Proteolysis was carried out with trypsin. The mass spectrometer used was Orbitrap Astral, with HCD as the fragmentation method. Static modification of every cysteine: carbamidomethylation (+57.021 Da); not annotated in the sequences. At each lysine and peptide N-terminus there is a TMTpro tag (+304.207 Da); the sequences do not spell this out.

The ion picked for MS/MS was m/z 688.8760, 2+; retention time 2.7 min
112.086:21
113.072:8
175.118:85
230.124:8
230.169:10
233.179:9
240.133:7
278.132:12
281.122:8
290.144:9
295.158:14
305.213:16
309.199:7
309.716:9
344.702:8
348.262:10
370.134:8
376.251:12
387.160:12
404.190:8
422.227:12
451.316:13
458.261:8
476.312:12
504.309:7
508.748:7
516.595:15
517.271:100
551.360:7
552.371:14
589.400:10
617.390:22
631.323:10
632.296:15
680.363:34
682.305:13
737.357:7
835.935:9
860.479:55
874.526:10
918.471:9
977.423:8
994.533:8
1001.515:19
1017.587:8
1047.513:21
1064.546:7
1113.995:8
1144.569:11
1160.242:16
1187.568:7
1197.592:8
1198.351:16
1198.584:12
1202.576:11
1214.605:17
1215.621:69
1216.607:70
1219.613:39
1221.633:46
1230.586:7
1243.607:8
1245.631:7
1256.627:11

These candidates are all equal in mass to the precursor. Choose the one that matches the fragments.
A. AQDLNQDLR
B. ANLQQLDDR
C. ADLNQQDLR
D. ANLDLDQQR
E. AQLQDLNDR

Answer: E

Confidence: high
Peak identities:
| m/z | ion |
|---|---|
| 112.086 | Imm-R-NH3 |
| 175.118 | y1 |
| 290.144 | y2 |
| 305.213 | tag ion |
| 376.251 | b1 |
| 387.160 | y3-NH3 |
| 404.190 | y3 |
| 476.312 | a2 |
| 504.309 | b2 |
| 517.271 | y4 |
| 589.400 | a3 |
| 617.390 | b3 |
| 632.296 | y5 |
| 680.363 | precursor-NH3^2+ |
| 860.479 | b5 |